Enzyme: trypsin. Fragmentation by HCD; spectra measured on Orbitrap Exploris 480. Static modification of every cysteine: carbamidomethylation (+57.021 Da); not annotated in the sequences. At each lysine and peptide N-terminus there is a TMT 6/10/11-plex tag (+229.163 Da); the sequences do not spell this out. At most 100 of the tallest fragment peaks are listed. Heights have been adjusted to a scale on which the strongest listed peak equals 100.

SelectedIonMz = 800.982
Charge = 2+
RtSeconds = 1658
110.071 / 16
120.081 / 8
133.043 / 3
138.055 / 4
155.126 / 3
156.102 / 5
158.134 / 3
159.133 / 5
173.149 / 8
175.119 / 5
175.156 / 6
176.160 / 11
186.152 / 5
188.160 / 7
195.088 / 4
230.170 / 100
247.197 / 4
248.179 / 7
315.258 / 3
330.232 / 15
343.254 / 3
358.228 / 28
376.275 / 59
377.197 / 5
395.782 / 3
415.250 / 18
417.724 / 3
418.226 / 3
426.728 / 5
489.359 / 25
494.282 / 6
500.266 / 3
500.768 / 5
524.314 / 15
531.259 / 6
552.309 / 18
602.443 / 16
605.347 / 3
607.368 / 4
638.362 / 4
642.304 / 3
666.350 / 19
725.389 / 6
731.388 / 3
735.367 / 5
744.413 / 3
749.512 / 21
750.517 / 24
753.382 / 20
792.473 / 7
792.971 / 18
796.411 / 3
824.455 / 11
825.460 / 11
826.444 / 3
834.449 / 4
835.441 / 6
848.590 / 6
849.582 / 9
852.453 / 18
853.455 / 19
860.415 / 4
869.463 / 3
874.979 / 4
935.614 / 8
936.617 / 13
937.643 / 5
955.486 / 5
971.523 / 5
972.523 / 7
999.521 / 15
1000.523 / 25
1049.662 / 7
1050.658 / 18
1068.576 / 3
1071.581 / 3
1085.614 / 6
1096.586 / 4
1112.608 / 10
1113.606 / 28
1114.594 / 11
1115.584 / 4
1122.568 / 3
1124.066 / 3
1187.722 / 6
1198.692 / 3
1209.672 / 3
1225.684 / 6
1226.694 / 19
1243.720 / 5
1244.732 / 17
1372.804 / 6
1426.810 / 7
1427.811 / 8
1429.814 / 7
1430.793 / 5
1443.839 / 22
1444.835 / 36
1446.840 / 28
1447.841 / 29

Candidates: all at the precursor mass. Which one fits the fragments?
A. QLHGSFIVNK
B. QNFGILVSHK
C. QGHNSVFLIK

C - QGHNSVFLIK. How many b and y ions does each candidate match? 4 for A, 4 for B and 20 for C.

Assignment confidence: very high, 99%
Identified fragments: 376.275 (y1), 489.359 (y2), 602.443 (y3), 749.512 (y4), 848.590 (y5), 935.614 (y6), 1049.662 (y7), 1243.720 (y9), 358.228 (b1), 415.250 (b2), 552.309 (b3), 666.350 (b4), 753.382 (b5), 377.197 (b5²⁺), 852.453 (b6), 426.728 (b6²⁺), 999.521 (b7), 500.266 (b7²⁺), 1112.608 (b8), 1225.684 (b9), 1226.694 (y9-NH3), 735.367 (b5-H2O), 834.449 (b6-H2O), 417.724 (b6-H2O²⁺), 330.232 (a1), 524.314 (a3), 725.389 (a5), 824.455 (a6), 971.523 (a7), 792.473 (prec-NH3²⁺), 110.071 (H immonium), 120.081 (F immonium), 230.170 (cleaved tag), 825.460 (a6+i), 853.455 (b6+i)